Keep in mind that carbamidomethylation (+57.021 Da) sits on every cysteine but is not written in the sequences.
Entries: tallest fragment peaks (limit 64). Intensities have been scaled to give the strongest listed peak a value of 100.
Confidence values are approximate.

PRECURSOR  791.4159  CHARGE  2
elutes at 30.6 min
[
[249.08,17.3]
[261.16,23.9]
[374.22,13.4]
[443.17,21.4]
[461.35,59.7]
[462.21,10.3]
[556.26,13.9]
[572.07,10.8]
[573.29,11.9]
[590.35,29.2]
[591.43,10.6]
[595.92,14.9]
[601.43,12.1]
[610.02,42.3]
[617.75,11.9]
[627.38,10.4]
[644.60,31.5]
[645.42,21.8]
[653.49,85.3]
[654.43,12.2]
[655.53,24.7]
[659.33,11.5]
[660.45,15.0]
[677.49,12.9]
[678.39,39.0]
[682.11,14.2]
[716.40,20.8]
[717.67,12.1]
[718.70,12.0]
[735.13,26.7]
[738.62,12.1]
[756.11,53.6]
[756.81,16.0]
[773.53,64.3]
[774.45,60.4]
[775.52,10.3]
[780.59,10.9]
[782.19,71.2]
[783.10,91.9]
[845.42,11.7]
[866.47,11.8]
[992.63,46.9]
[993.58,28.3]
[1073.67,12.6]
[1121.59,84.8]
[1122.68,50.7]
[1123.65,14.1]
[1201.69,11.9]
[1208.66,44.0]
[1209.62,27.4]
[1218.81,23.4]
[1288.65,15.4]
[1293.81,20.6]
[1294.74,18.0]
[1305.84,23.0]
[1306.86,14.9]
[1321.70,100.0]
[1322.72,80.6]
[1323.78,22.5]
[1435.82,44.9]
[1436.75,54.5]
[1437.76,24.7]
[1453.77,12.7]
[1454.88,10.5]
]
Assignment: LYSPVRFEESINK - confident
PTMs: none | Theoretical neutral mass: 1580.8199 Da | Precursor error: -1.6 ppm | Share of listed intensity explained: 55% | Cleavages seen: 9 of 12 | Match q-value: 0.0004 | Protein: Malonyl CoA-acyl carrier protein transacylase (fabD, P71019) | Precursor neutral mass: 1580.817 Da | Order not fixed by the main ion series: P4-R6, F7-E8
Identified fragments: {"a2": 249.08, "y2": 261.16, "y3": 374.22, "b4-H2O": 443.17, "y4": 461.35, "y4 iso1": 462.21, "y5-NH3": 573.29, "y5": 590.35, "y5 iso1": 591.43, "y10++": 610.02, "y11++": 653.49, "b6": 716.40, "y12++": 735.13, "precursor-H2O++": 782.19, "b7-H2O": 845.42, "y7": 866.47, "b8": 992.63, "b8 iso1": 993.58, "y9 or b9": 1121.59, "y10-NH3": 1201.69, "b10": 1208.66, "b10 iso1": 1209.62, "y10": 1218.81, "y11-NH3": 1288.65, "y11": 1305.84, "y11 iso1": 1306.86, "b11": 1321.70, "b11 iso1": 1322.72, "b12": 1435.82}

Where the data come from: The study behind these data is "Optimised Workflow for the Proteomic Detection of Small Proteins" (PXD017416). Species of origin: Bacillus subtilis subsp. subtilis str. 168. Proteins were subjected to digestion with trypsin. Peptides were fragmented with CID. Fragment masses are of low resolution, good to about 0.5 m/z.